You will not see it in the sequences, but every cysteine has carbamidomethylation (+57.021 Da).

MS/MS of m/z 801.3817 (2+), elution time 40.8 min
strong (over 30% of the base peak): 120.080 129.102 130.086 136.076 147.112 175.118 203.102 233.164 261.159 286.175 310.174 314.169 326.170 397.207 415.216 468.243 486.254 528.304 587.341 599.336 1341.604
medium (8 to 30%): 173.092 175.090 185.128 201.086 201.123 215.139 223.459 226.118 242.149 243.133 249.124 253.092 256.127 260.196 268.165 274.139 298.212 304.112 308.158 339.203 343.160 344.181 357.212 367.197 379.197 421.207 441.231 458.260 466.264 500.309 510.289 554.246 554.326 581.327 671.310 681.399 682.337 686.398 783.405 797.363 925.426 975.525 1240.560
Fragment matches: 233.164 -> a2, 129.102 -> y1-H2O, 120.080 -> immonium F, 147.112 -> y1, 310.174 -> y2, 261.159 -> b2, 130.086 -> y1-NH3, 136.076 -> immonium Y, 1341.604 -> y11, 554.246 -> y4, 1240.560 -> y10, 682.337 -> y5, 797.363 -> y6, 925.426 -> y7, 671.310 -> y11 2+, 421.207 -> y3-H2O, 304.112 -> int TSD
Top candidate: LFTSDLQDKN(deam)EYK
Estimated probability: 98%
Formula: C71H108N16O26 | Error: -8.2 ppm | Matched intensity: 34% | Cleavages seen: 8 of 12 | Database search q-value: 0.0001 | Source protein: Nucleoporin Nup37 (Nup37, Q9CWU9) | Observed mass: 1600.749 Da | Order not fixed by the main ion series: L1-F2, S4-L6, N10-E11

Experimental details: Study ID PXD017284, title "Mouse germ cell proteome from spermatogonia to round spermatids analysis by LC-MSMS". The specimen is from Mus musculus. Recorded for this sample: material: male germ cells; fraction: fraction 1. Protein cleavage by trypsin. The instrument was Q Exactive HF, and the fragmentation method was HCD.